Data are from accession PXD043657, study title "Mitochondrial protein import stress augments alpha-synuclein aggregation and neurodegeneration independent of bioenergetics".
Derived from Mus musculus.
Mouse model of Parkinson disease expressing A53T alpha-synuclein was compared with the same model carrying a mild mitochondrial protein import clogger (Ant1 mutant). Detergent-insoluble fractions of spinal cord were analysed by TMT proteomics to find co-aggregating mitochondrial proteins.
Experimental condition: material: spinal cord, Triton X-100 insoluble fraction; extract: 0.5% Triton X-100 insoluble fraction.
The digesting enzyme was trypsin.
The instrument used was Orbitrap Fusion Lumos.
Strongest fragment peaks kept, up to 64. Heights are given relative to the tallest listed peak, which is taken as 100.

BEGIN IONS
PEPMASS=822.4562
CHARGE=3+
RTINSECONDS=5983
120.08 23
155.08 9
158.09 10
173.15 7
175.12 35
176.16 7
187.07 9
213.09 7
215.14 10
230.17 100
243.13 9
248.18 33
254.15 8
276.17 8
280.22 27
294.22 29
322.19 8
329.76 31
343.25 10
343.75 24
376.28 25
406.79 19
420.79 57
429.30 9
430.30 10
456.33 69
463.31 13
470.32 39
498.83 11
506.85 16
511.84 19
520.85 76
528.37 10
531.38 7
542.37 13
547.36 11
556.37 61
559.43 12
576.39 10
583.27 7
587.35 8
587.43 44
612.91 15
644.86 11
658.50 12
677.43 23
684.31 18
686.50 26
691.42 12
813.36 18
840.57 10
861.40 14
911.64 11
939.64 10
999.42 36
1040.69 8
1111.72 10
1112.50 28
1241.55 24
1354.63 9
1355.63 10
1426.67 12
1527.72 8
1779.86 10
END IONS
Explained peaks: 175.12 y1, 322.19 y2, 583.27 y4, 684.31 y5, 813.36 y6, 999.42 y8, 1112.50 y9, 1241.55 y10, 1354.63 y11, 1779.86 y16, 587.43 b1, 294.22 b1^2, 686.50 b2, 343.75 b2^2, 840.57 b4, 420.79 b4^2, 939.64 b5, 470.32 b5^2, 1040.69 b6, 520.85 b6^2, 1111.72 b7, 556.37 b7^2, 612.91 b8^2, 677.43 b9^2, 158.09 y1-NH3, 511.84 b6-H2O^2, 547.36 b7-H2O^2, 559.43 a1, 658.50 a2, 911.64 a5, 155.08 PG internal, 187.07 GE internal, 215.14 IE-CO internal, 243.13 IE internal, 254.15 VPG internal, 120.08 imm(F), 230.17 intact tag, 1355.63 y11 isotope
Likeliest peptide: [TMT6plex]-K[TMT6plex]VPGVTAIELGEETC[Carbamidomethyl]TFR
Chance of being right: 99%
Mods: a TMT 6/10/11-plex tag on the N-terminus, a TMT 6/10/11-plex tag on K1 and carbamidomethylation on C15
Formula: C103[13C]8H183N25[15N]2O33S
Mass error: +2.7 ppm
Explained intensity: 68%
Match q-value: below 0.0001
Source protein: RNA-binding protein FXR2 (Fxr2, Q9WVR4)
Protein positions: 256-273
Measured neutral mass: 2464.347 Da
Order taken from the database: P3-G4, G11-E12, C15-T16